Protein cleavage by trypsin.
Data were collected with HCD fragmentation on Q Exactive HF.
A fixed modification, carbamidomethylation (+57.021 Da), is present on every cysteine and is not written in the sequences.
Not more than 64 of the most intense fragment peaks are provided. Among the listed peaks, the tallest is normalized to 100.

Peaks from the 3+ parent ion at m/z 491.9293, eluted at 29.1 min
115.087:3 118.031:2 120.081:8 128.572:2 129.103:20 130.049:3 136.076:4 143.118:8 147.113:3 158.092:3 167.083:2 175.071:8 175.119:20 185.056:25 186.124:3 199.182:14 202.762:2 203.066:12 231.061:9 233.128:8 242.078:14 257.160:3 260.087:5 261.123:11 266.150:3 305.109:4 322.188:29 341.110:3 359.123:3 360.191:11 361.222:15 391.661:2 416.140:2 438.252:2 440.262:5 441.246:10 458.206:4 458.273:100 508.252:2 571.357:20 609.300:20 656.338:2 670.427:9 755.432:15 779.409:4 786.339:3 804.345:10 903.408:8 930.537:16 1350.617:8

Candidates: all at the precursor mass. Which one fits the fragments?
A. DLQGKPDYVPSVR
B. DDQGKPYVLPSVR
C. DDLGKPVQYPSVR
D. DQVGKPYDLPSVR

Best fit: B
Ion matches (b and y): 3 for A, 11 for B, 4 for C and 5 for D.

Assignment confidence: 0.99
Fragment annotation:
y4 458.273
y5 571.357
y1 175.119
y8 930.537
y3 361.222
a2 203.066
PY internal 261.123
PYV internal 360.191
y4-NH3 441.246
b7 804.345
b2 231.061
y6 670.427
PY-CO internal 233.128
b8 903.408
y4-H2O 440.262
immonium Y 136.076
GK internal 186.124
y1-NH3 158.092
y2-NH3 257.160
b7-H2O 786.339
b3 359.123
b3-H2O 341.110
b4 416.140
Probably mixed in: DSGITADFR, charge 2, m/z 491.24; its peaks: b3 260.087, y2 322.188, y4 508.252, y5 609.300, y7 779.409